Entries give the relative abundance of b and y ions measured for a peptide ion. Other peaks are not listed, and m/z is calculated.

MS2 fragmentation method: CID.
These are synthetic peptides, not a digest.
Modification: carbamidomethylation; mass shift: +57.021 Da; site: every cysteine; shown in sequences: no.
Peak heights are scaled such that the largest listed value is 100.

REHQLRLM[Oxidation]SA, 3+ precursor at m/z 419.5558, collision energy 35
177.087 = 22 y(2)
212.109 = 14 b(3)(2+)
276.138 = 50 b(4)(2+)
286.151 = 14 b(2)
324.122 = 3 y(3)
332.680 = 14 b(5)(2+)
410.730 = 42 b(6)(2+)
423.210 = 17 b(3)
467.272 = 17 b(7)(2+)
486.258 = 8 y(8)(2+)
540.790 = 100 b(8)(2+)
551.268 = 6 b(4)
584.306 = 92 b(9)(2+)
593.308 = 69 y(5)
706.392 = 22 y(6)
834.450 = 6 y(7)

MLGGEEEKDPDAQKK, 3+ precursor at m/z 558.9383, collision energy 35
245.132 = 4 b(2)
343.695 = 20 y(6)(2+)
474.303 = 2 y(4)
495.216 = 1 b(9)(2+)
529.777 = 2 y(9)(2+)
543.742 = 2 b(10)(2+)
589.330 = 1 y(5)
594.299 = 1 y(10)(2+)
686.383 = 5 y(6)
687.331 = 5 y(12)(2+)
715.842 = 100 y(13)(2+)
746.303 = 1 b(7)
772.384 = 16 y(14)(2+)
989.424 = 7 b(9)

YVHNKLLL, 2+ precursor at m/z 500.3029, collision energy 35
245.186 = 8 y(2)
263.139 = 4 b(2)
358.270 = 1 y(3)
369.237 = 95 y(6)(2+)
378.214 = 7 b(6)(2+)
400.198 = 11 b(3)
418.771 = 6 y(7)(2+)
434.756 = 100 b(7)(2+)
486.365 = 3 y(4)
514.241 = 1 b(4)
600.408 = 12 y(5)
642.336 = 6 b(5)
737.467 = 27 y(6)
755.420 = 13 b(6)
868.504 = 9 b(7)

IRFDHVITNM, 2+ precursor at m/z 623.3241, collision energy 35
264.101 = 17 y(2)
365.149 = 28 y(3)
384.711 = 28 b(6)(2+)
441.253 = 33 b(7)(2+)
478.233 = 17 y(4)
491.777 = 28 b(8)(2+)
532.288 = 17 b(4)
566.782 = 11 y(9)(2+)
577.301 = 11 y(5)
669.347 = 22 b(5)
714.360 = 6 y(6)
768.415 = 56 b(6)
881.499 = 100 b(7)
982.547 = 17 b(8)

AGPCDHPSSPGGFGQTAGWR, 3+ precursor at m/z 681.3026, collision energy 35
359.685 = 2 y(6)(2+)
361.198 = 5 y(2)
388.196 = 2 y(7)(2+)
411.664 = 2 b(8)(2+)
418.220 = 39 y(3)
455.180 = 4 b(9)(2+)
461.730 = 8 y(8)(2+)
489.257 = 46 y(4)
490.241 = 15 y(9)(2+)
501.176 = 5 b(5)
503.706 = 4 b(10)(2+)
518.752 = 1 y(10)(2+)
532.217 = 8 b(11)(2+)
560.727 = 11 b(12)(2+)
567.278 = 66 y(11)(2+)
590.305 = 73 y(5)
610.794 = 17 y(12)(2+)
634.262 = 89 b(13)(2+)
638.235 = 72 b(6)
654.310 = 22 y(13)(2+)
662.772 = 24 b(14)(2+)
702.836 = 23 y(14)(2+)
718.363 = 42 y(6)
726.802 = 58 b(15)(2+)
735.288 = 3 b(7)
771.366 = 9 y(15)(2+)
775.385 = 100 y(7)
777.326 = 42 b(16)(2+)
812.844 = 25 b(17)(2+)
822.320 = 9 b(8)
828.879 = 7 y(16)(2+)
841.355 = 9 b(18)(2+)
909.352 = 58 b(9)
922.453 = 14 y(8)
934.394 = 13 b(19)(2+)
957.421 = 23 y(18)(2+)
979.474 = 8 y(9)
985.932 = 2 y(19)(2+)
1036.496 = 9 y(10)
1063.426 = 7 b(11)
1120.448 = 15 b(12)
1133.549 = 6 y(11)
1267.516 = 7 b(13)
1324.537 = 4 b(14)

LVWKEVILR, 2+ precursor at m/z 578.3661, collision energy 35
175.119 = 3 y(1)
213.160 = 4 b(2)
250.681 = 7 y(4)(2+)
288.203 = 4 y(2)
315.203 = 9 y(5)(2+)
379.250 = 2 y(6)(2+)
399.239 = 5 b(3)
401.287 = 7 y(3)
472.290 = 100 y(7)(2+)
500.355 = 12 y(4)
521.824 = 14 y(8)(2+)
527.334 = 2 b(4)
629.398 = 54 y(5)
656.377 = 5 b(5)
755.445 = 4 b(6)
757.493 = 27 y(6)
868.529 = 4 b(7)
943.572 = 33 y(7)
981.613 = 5 b(8)

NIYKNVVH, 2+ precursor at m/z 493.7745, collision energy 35
156.077 = 34 y(1)
228.134 = 16 b(2)
255.145 = 7 y(2)
354.214 = 3 y(3)
380.211 = 24 y(6)(2+)
391.198 = 13 b(3)
436.753 = 17 y(7)(2+)
468.257 = 21 y(4)
519.293 = 1 b(4)
596.352 = 22 y(5)
633.336 = 2 b(5)
732.404 = 8 b(6)
759.415 = 100 y(6)
831.472 = 51 b(7)

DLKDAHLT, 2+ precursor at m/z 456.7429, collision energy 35
229.118 = 6 b(2)
233.150 = 11 y(2)
340.672 = 57 b(6)(2+)
342.687 = 31 y(6)(2+)
357.213 = 5 b(3)
370.208 = 8 y(3)
397.214 = 78 b(7)(2+)
399.229 = 100 y(7)(2+)
441.246 = 20 y(4)
472.240 = 15 b(4)
543.277 = 3 b(5)
556.273 = 21 y(5)
680.336 = 53 b(6)
684.367 = 22 y(6)
793.420 = 2 b(7)

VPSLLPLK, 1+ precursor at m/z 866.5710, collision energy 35
260.197 = 1 y(2)
284.160 = 2 b(3)
357.250 = 100 y(3)
397.245 = 12 b(4)
470.334 = 18 y(4)
510.329 = 53 b(5)
583.418 = 14 y(5)
607.381 = 6 b(6)
670.450 = 21 y(6)
720.465 = 30 b(7)
767.503 = 16 y(7)

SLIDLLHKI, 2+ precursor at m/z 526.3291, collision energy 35
201.123 = 46 b(2)
260.197 = 23 y(2)
314.207 = 14 b(3)
369.729 = 7 y(6)(2+)
397.256 = 40 y(3)
426.271 = 100 y(7)(2+)
429.234 = 22 b(4)
460.782 = 58 b(8)(2+)
482.813 = 98 y(8)(2+)
510.340 = 37 y(4)
542.318 = 13 b(5)
623.424 = 29 y(5)
655.403 = 10 b(6)
738.451 = 88 y(6)
792.461 = 32 b(7)
851.535 = 70 y(7)
920.556 = 15 b(8)

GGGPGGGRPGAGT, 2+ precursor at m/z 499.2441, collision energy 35
177.087 = 1 y(2)
269.124 = 3 b(4)
308.164 = 2 y(7)(2+)
326.146 = 13 b(5)
365.186 = 8 y(9)(2+)
383.167 = 14 b(6)
402.198 = 37 y(5)
411.204 = 14 b(11)(2+)
413.712 = 100 y(10)(2+)
440.189 = 22 b(7)
442.223 = 51 y(11)(2+)
470.733 = 4 y(12)(2+)
558.299 = 5 y(6)
596.290 = 39 b(8)
615.321 = 21 y(7)
672.342 = 24 y(8)
729.364 = 9 y(9)
750.364 = 1 b(10)
821.401 = 5 b(11)
826.417 = 2 y(10)